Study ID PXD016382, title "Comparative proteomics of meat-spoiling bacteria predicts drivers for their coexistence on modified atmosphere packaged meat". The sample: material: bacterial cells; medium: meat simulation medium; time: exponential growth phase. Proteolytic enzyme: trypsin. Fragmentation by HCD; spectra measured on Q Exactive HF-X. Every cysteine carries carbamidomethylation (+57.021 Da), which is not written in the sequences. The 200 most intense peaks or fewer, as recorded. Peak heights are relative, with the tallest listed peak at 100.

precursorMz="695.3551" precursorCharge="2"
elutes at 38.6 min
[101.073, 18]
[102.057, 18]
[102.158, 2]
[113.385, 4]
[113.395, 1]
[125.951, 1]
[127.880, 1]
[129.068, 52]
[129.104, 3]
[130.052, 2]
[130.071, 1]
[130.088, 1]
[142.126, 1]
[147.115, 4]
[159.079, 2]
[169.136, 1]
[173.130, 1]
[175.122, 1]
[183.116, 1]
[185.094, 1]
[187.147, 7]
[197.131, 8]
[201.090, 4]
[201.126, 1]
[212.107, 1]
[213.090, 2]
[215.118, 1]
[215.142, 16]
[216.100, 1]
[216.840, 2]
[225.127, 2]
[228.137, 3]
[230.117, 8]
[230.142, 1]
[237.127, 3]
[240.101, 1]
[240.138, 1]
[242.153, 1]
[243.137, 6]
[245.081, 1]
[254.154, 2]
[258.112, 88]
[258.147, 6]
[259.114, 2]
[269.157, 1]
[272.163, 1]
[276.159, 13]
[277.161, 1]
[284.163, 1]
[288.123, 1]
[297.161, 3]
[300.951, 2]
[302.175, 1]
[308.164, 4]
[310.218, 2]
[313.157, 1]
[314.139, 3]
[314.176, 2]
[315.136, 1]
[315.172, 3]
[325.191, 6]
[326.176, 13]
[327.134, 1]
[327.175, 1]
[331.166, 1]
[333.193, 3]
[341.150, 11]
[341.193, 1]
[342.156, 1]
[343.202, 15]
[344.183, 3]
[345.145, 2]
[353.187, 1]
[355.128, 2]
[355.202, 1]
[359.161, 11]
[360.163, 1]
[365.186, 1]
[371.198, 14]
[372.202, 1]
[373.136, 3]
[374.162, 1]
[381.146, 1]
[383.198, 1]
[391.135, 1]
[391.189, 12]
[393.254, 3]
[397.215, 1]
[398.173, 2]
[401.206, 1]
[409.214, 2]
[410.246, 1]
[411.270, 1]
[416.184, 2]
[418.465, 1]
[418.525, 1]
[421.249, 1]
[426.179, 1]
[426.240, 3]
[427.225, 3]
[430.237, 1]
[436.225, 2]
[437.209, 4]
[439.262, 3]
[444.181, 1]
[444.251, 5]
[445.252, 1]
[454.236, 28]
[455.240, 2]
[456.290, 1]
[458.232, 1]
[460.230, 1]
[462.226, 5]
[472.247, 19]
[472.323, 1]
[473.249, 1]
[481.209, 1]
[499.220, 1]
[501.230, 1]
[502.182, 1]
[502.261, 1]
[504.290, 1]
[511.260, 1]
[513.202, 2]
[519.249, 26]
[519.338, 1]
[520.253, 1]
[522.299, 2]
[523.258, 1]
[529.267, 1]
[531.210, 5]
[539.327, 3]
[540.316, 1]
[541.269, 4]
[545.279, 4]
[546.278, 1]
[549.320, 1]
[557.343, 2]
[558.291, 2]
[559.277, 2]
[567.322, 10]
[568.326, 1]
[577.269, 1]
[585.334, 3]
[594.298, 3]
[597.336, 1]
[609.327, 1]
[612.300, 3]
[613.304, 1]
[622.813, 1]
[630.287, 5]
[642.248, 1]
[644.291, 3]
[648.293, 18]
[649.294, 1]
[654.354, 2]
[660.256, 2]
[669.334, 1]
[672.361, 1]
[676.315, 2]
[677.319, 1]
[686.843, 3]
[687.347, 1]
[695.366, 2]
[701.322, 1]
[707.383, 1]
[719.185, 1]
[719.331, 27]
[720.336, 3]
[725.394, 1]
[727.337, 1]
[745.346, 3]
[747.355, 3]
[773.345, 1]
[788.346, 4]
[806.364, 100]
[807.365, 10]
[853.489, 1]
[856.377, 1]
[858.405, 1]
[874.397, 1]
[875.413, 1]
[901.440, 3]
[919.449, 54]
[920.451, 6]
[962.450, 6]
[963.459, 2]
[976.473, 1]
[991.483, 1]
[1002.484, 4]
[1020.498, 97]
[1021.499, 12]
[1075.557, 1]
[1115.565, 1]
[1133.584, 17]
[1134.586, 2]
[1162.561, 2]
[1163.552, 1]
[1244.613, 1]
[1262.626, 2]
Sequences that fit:
- LNSISQAMPDGTR (confidence 0.90)
Chemical formula: C56H96N18O21S; Intensity explained: 6%; Bonds covered: 9 of 12; Measured neutral mass: 1388.696 Da
Ion assignments:
m/z 101.07: immonium Q
m/z 175.12: y(1)
m/z 228.14: b(2)
m/z 297.16: b(3)-H2O
m/z 315.17: b(3)
m/z 333.19: y(3)
m/z 410.25: b(4)-H2O
m/z 529.27: y(10)-H2O^2
m/z 545.28: y(5)
m/z 546.28: y(5) 13C
m/z 630.29: y(12)-NH3^2
m/z 676.32: y(6)
m/z 677.32: y(6) 13C
m/z 686.84: precursor-NH3^2
m/z 687.35: precursor-NH3^2 13C
m/z 747.36: y(7)
m/z 875.41: y(8)
m/z 962.45: y(9)
m/z 963.46: y(9) 13C
m/z 1162.56: y(11)
Likely interfering peptide: GAEITISAEGADEK [z=2] - b(2) 129.07, y(1) 147.12, b(3) 258.11, y(2) 276.16, b(4) 371.20, y(3) 391.19, y(4) 462.23, b(5) 472.25, y(5) 519.25, b(6) 585.33, y(6) 648.29, b(7) 672.36, y(7) 719.33, y(8) 806.36, y(9) 919.45, y(10) 1020.50, y(11) 1133.58, y(12) 1262.63